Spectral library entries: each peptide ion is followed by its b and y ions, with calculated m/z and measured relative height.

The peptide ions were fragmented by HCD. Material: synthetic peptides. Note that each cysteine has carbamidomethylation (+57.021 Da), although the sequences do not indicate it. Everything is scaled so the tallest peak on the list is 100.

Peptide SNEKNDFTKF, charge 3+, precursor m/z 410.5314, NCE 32
166.086,90.0 [y1]
202.082,51.0 [b2]
271.652,6.0 [y4++]
294.181,100.0 [y2]
331.125,10.0 [b3]
344.648,2.0 [b6++]
395.229,88.0 [y3]
450.235,10.0 [y7++]
459.220,4.0 [b4]
514.756,4.0 [y8++]
542.297,22.0 [y4]
571.777,5.0 [y9++]
573.263,5.0 [b5]
657.324,9.0 [y5]
688.290,14.0 [b6]
771.367,16.0 [y6]
899.462,5.0 [y7]

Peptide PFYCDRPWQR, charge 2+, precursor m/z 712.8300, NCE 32
175.119,86.0 [y1]
245.128,74.0 [b2]
303.178,7.0 [y2]
371.709,100.0 [y5++]
408.192,14.0 [b3]
568.222,8.0 [b4]
586.310,92.0 [y4]
590.769,18.0 [y8++]
664.304,24.0 [y9++]
683.249,57.0 [b5]
742.411,62.0 [y5]
839.350,31.0 [b6]
1122.483,9.0 [b8]
1250.541,29.0 [b9]

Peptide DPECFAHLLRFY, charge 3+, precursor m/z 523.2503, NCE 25
213.087,15.7 [b2]
342.130,8.4 [b3]
424.742,9.6 [y6++]
429.166,7.2 [b7++]
460.261,16.9 [y7++]
485.251,100.0 [y3]
485.708,2.4 [b8++]
502.160,2.4 [b4]
533.795,15.7 [y8++]
598.335,9.6 [y4]
613.811,43.4 [y9++]
678.332,57.8 [y10++]
711.419,9.6 [y5]
720.266,1.2 [b6]
726.858,8.4 [y11++]
848.478,2.4 [y6]

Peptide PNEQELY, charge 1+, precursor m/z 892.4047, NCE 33
182.081,8.0 [y1]
212.103,73.0 [b2]
295.165,7.0 [y2]
341.146,100.0 [b3]
469.204,64.0 [b4]
598.247,74.0 [b5]
711.331,21.0 [b6]

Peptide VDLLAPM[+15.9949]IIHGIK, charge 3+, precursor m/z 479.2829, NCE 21
147.113,3.0 [y1]
215.103,44.0 [b2]
317.218,4.0 [y3]
328.187,19.0 [b3]
414.244,3.0 [y7++]
441.271,4.0 [b4]
454.277,4.0 [y4]
462.770,100.0 [y8++]
498.289,99.0 [y9++]
512.308,3.0 [b5]
554.831,58.0 [y10++]
567.361,3.0 [y5]
611.373,100.0 [y11++]
668.886,69.0 [y12++]
680.445,3.0 [y6]
827.481,1.0 [y7]
924.534,22.0 [y8]
995.571,7.0 [y9]

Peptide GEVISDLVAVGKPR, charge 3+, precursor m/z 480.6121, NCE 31
175.119,1.0 [y1]
187.071,62.0 [b2]
272.172,12.0 [y2]
278.682,2.0 [y5++]
286.140,29.0 [b3]
314.200,5.0 [y6++]
363.735,8.0 [y7++]
399.224,4.0 [b4]
400.267,4.0 [y3]
420.277,10.0 [y8++]
457.288,44.0 [y4]
477.790,13.0 [y9++]
486.256,11.0 [b5]
521.306,81.0 [y10++]
556.357,30.0 [y5]
577.848,56.0 [y11++]
627.394,100.0 [y6]
726.462,31.0 [y7]
839.546,6.0 [y8]
954.573,7.0 [y9]
1041.605,18.0 [y10]

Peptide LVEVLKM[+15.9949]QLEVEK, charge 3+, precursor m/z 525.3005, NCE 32
147.113,23.0 [y1]
213.160,46.0 [b2]
276.155,21.0 [y2]
342.202,16.0 [b3]
375.224,19.0 [y3]
441.271,4.0 [b4]
479.276,5.0 [b8++]
504.266,14.0 [y4]
510.773,31.0 [y8++]
535.818,6.0 [b9++]
567.315,42.0 [y9++]
616.850,31.0 [y10++]
617.350,24.0 [y5]
649.873,26.0 [b11++]
681.371,100.0 [y11++]
730.905,33.0 [y12++]
745.409,17.0 [y6]
892.444,29.0 [y7]
957.544,7.0 [b8]
1020.539,19.0 [y8]
1070.628,3.0 [b9]
1133.623,11.0 [y9]

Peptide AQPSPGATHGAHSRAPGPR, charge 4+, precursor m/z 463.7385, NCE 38
175.119,9.0 [y1]
200.103,37.0 [b2]
381.536,11.0 [y11+++]
415.218,9.0 [y12+++]
426.246,11.0 [y4]
439.241,8.0 [y8++]
457.904,23.0 [y14+++]
474.760,5.0 [y9++]
490.255,75.0 [y15+++]
497.283,11.0 [y5]
503.270,53.0 [y10++]
519.266,8.0 [y16+++]
571.800,55.0 [y11++]
622.324,41.0 [y12++]
657.842,24.0 [y13++]
678.332,13.0 [b14++]
686.353,100.0 [y14++]
734.879,84.0 [y15++]
778.395,30.0 [y16++]